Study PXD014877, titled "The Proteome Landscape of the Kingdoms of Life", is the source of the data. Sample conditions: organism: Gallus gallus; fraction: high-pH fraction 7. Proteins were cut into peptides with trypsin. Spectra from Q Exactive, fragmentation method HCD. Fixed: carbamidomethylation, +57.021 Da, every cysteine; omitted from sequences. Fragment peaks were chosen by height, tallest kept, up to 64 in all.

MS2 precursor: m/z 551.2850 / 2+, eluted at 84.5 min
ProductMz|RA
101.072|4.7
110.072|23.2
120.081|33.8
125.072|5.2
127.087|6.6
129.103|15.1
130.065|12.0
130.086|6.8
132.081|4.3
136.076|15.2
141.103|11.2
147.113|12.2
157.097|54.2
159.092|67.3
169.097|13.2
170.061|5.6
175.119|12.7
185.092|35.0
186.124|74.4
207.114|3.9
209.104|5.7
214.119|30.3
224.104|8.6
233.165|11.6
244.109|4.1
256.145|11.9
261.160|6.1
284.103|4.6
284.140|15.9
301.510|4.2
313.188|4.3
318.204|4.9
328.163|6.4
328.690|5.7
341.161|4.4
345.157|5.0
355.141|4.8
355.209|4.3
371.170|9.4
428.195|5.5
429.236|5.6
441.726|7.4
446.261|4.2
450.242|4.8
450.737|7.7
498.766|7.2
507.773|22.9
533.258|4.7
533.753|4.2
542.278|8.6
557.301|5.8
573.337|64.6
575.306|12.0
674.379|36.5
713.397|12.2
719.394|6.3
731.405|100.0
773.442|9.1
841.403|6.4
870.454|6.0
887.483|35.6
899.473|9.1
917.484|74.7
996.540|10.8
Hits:
1) SPWGTPSTLR 90%
Molecular formula: C49H76N14O15
Monoisotopic mass: 1100.5615 Da
Mass error: -5.5 ppm
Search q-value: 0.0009
Protein match: SH3 and multiple ankyrin repeat domains protein 3 (SHANK3, A0A8V0XTB5)
Precursor neutral mass: 1100.555 Da
Termini: one end was not made by the enzyme
Residues whose order the peaks leave open: P6-L9
Peak assignments: 175.119 [y1 +R]; 573.337 [y5]; 674.379 [y6 +T]; 731.405 [y7 +G]; 917.484 [y8 +W]; 507.773 [y9++ +P]; 185.092 [b2 +SP]; 371.170 [b3 +W]; 428.195 [b4 +G]; 328.690 [y6-H2O++]; 713.397 [y7-H2O]; 899.473 [y8-H2O]; 450.242 [y8-H2O++]; 450.737 [y8-NH3++]; 498.766 [y9-H2O++]; 157.097 [a2]; 542.278 [p-H2O++]; 244.109 [internal-WG]; 256.145 [internal-PW-CO]; 284.140 [internal-PW]; 341.161 [internal-PWG]; 345.157 [internal-WGT]; 159.092 [immonium W]